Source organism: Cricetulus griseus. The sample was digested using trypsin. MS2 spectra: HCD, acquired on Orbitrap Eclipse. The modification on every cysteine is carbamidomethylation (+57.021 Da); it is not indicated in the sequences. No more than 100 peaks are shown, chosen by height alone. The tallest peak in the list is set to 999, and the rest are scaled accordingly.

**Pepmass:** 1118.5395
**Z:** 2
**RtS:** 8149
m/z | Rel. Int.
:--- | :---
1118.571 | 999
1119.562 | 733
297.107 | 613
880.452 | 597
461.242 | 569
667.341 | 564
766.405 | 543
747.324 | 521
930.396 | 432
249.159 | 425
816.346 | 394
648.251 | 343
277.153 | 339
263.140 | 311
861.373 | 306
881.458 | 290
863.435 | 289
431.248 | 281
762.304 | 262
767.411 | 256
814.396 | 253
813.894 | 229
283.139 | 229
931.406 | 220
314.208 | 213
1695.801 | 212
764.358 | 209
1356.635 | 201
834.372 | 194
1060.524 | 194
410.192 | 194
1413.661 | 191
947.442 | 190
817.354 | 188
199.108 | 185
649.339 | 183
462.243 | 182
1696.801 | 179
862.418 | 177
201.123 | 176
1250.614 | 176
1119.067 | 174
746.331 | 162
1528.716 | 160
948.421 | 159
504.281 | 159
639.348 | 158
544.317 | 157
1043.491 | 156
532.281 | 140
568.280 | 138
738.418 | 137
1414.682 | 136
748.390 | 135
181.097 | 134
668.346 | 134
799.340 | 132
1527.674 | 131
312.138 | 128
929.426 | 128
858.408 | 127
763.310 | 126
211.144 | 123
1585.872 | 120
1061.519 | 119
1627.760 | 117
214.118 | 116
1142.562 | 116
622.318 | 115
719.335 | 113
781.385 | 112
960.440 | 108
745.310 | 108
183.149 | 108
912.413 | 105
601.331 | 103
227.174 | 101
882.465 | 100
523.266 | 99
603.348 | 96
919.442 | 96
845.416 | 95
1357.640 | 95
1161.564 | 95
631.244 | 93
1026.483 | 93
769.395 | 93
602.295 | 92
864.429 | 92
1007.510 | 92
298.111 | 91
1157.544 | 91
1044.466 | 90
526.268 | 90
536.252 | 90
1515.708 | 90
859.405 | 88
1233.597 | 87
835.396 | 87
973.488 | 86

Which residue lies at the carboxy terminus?
Residue: aspartate (D).

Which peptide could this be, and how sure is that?
VYGSFLVNPESGYNVSLLYD (confident)

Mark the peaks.
263.14,b2
297.11,y2
298.11,y2 M+1
314.21,int(SLL)
410.19,y3
523.27,y4
536.25,b5-H2O
639.35,a6
649.34,b6-H2O
667.34,b6
668.35,b6 M+1
738.42,a7
748.39,b7-H2O
766.41,b7
767.41,b7 M+1
863.44,b8-NH3
880.45,b8
881.46,b8 M+1
882.47,b8 M+2
1026.48,y9-NH3
1043.49,y9
1233.60,b12-NH3
1250.61,b12
1356.64,y12
1357.64,y12 M+1
1413.66,b13
1527.67,b14
1695.80,b16-H2O
1696.80,b16-H2O M+1

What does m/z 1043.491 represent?
Peak at m/z 1043.491, assigned y9: the last 9 residues (GYNVSLLYD), charge 1+.

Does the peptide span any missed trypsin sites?
None were missed.

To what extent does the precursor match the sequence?
theoretical_mz=1118.5441; error=-4.1 ppm.

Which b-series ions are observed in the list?
b2, b6, b7, b8, b12, b13 and b14.